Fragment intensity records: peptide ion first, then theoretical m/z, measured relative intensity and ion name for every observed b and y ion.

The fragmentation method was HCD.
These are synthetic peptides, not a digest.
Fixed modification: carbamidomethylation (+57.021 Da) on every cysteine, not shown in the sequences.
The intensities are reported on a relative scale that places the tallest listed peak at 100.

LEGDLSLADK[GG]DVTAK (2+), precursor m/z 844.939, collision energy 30
147.113 <13> [y1]
218.150 <13> [y2]
243.134 <39> [b2]
300.155 <8> [b3]
319.198 <25> [y3]
415.182 <49> [b4]
418.266 <16> [y4]
481.251 <2> [y8²⁺]
528.266 <8> [b5]
533.293 <14> [y5]
537.793 <4> [y9²⁺]
581.309 <7> [y10²⁺]
615.298 <11> [b6]
637.851 <9> [y11²⁺]
695.365 <4> [y12²⁺]
723.875 <22> [y13²⁺]
728.383 <5> [b7]
775.431 <27> [y6]
788.397 <11> [y14²⁺]
799.420 <3> [b8]
890.458 <47> [y7]
914.447 <4> [b9]
961.495 <100> [y8]
1074.579 <53> [y9]
1161.611 <88> [y10]
1271.611 <2> [b11]
1274.695 <20> [y11]
1370.680 <3> [b12]
1389.722 <4> [y12]
1446.743 <22> [y13]
1471.728 <3> [b13]
1575.786 <2> [y14]

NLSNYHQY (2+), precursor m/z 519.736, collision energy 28
182.081 <4> [y1]
228.134 <35> [b2]
310.140 <4> [y2]
315.166 <4> [b3]
429.199 <3> [b7²⁺]
447.199 <18> [y3]
462.714 <4> [y7²⁺]
592.273 <1> [b5]
610.262 <9> [y4]
724.305 <16> [y5]
811.337 <100> [y6]
924.421 <3> [y7]

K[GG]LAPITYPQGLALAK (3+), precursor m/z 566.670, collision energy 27
147.113 <2> [y1]
218.150 <4> [y2]
356.229 <3> [b2]
369.729 <4> [b6²⁺]
399.248 <100> [y8²⁺]
402.271 <2> [y4]
427.266 <13> [b3]
480.779 <13> [y9²⁺]
524.319 <3> [b4]
563.816 <2> [b9²⁺]
572.377 <16> [y6]
637.403 <15> [b5]
700.435 <9> [y7]
738.451 <42> [b6]
797.488 <89> [y8]
901.514 <29> [b7]
960.551 <6> [y9]
1061.599 <3> [y10]

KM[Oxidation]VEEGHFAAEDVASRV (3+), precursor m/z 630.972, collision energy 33
118.086 <5> [y1]
274.187 <3> [y2]
276.138 <8> [b2]
361.219 <9> [y3]
375.206 <2> [b3]
414.189 <100> [b7²⁺]
432.257 <35> [y4]
487.724 <33> [b8²⁺]
504.249 <3> [b4]
523.242 <29> [b9²⁺]
531.325 <45> [y5]
532.772 <1> [y10²⁺]
558.761 <10> [b10²⁺]
601.302 <9> [y11²⁺]
623.282 <6> [b11²⁺]
629.812 <6> [y12²⁺]
633.291 <4> [b5]
646.352 <38> [y6]
680.796 <8> [b12²⁺]
690.313 <22> [b6]
694.334 <6> [y13²⁺]
730.330 <2> [b13²⁺]
758.855 <10> [y14²⁺]
775.394 <36> [y7]
808.389 <16> [y15²⁺]
827.372 <17> [b7]
846.432 <61> [y8]
881.907 <9> [y16²⁺]
917.469 <61> [y9]
1064.537 <27> [y10]
1201.596 <1> [y11]
1258.617 <2> [y12]

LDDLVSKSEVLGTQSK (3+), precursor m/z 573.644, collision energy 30
147.113 <42> [y1]
229.118 <69> [b2]
234.145 <25> [y2]
344.145 <60> [b3]
457.229 <8> [b4]
520.273 <73> [y5]
582.317 <44> [y11²⁺]
631.851 <54> [y12²⁺]
633.357 <38> [y6]
688.393 <40> [y13²⁺]
732.425 <23> [y7]
745.907 <88> [y14²⁺]
803.420 <100> [y15²⁺]
858.457 <12> [b8]
948.500 <31> [y9]
987.499 <27> [b9]
1086.568 <10> [b10]
1163.627 <15> [y11]

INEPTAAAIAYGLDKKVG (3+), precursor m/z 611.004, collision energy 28
175.108 <2> [y2]
228.134 <44> [b2]
303.203 <5> [y3]
357.177 <21> [b3]
431.298 <8> [y4]
440.250 <3> [y8²⁺]
475.769 <4> [y9²⁺]
532.311 <3> [y10²⁺]
546.325 <3> [y5]
567.830 <7> [y11²⁺]
603.348 <9> [y12²⁺]
638.867 <8> [y13²⁺]
659.409 <2> [y6]
689.390 <17> [y14²⁺]
697.352 <1> [b7]
716.430 <11> [y7]
737.917 <100> [y15²⁺]
764.904 <4> [b15²⁺]
768.389 <3> [b8]
802.438 <25> [y16²⁺]
859.460 <27> [y17²⁺]
879.493 <10> [y8]
950.531 <15> [y9]
952.510 <2> [b10]
1063.615 <7> [y10]
1134.652 <6> [y11]
1205.689 <5> [y12]
1276.726 <2> [y13]
1474.826 <2> [y15]

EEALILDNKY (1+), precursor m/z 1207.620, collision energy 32
259.092 <19> [b2]
310.176 <17> [y2]
330.130 <100> [b3]
424.219 <19> [y3]
443.214 <79> [b4]
539.246 <17> [y4]
556.298 <25> [b5]
652.330 <22> [y5]
669.382 <3> [b6]
765.414 <8> [y6]
784.409 <3> [b7]
878.498 <3> [y7]
949.535 <3> [y8]
1026.547 <1> [b9]

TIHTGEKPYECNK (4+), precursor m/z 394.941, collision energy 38
131.081 <6> [y2²⁺]
147.113 <28> [y1]
215.139 <3> [b2]
227.126 <5> [b4²⁺]
261.156 <38> [y2]
352.198 <24> [b3]
405.676 <28> [y6²⁺]
421.186 <70> [y3]
453.246 <2> [b4]
454.875 <8> [y11³⁺]
469.724 <9> [y7²⁺]
510.267 <4> [b5]
514.264 <3> [b9²⁺]
550.229 <41> [y4]
562.756 <3> [y9²⁺]
613.280 <8> [y10²⁺]
639.310 <4> [b6]
681.809 <2> [y11²⁺]
713.292 <57> [y5]
810.345 <100> [y6]
938.440 <6> [y7]
1124.504 <2> [y9]
1225.552 <2> [y10]